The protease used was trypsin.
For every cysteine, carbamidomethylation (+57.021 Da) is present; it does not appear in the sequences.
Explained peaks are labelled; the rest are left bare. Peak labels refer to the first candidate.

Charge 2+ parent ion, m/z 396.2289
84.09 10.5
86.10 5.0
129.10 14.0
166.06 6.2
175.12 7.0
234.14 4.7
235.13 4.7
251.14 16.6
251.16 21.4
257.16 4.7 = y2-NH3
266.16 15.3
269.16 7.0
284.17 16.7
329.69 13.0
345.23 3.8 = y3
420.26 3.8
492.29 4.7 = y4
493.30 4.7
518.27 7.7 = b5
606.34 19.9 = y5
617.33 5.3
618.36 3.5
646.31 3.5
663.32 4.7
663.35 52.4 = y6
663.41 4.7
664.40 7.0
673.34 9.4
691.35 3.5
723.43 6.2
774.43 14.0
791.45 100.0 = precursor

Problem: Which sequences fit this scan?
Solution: KGNFAVR 0.99

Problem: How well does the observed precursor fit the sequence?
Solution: Computed m/z 396.2298, giving -2.2 ppm error.

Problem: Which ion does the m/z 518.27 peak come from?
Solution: The ion b5 gives the peak at m/z 518.27; it corresponds to the first 5 residues (KGNFA), charge 1+.